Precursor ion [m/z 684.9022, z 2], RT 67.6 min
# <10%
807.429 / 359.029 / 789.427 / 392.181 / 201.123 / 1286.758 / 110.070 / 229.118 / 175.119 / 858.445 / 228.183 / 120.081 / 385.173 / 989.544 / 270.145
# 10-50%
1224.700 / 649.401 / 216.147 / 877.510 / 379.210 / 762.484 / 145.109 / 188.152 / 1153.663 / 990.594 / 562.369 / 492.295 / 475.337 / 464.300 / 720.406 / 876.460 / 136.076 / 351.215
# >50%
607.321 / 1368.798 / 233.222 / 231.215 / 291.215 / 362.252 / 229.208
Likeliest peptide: (itraq4)-AYLDLSSIAK(itraq4), near certain, 99%
Modifications: an iTRAQ 4-plex tag on the N-terminus and an iTRAQ 4-plex tag on K10
Calculated mass: 1367.7904 Da
Share of listed intensity explained: 72%
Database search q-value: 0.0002
Organism: Neisseria gonorrhoeae
Neutral mass: 1367.790 Da
Explained peaks: 136.076 [immonium Y], 145.109 [tag ion], 188.152 [a1], 201.123 [int LS], 216.147 [b1], 229.118 [int LD], 291.215 [y1], 351.215 [a2], 362.252 [y2], 379.210 [b2], 392.181 [int YLD], 464.300 [a3], 475.337 [y3], 492.295 [b3], 562.369 [y4], 607.321 [b4], 649.401 [y5], 720.406 [b5], 762.484 [y6], 789.427 [b6-H2O], 876.460 [b7-H2O], 877.510 [y7], 989.544 [b8-H2O], 990.594 [y8], 1153.663 [y9], 1368.798 [precursor]

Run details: The sample was sourced from Neisseria gonorrhoeae. Sample conditions: material: cells; medium: GC agar; time: 20 h growth; extract: whole-cell lysate, tryptic peptides; itraq channels: reference strain ATCC 49226 (114) and three cephalosporin-resistant clinical isolates (115, 116, 117). enzyme=trypsin. Instrument = Q Exactive.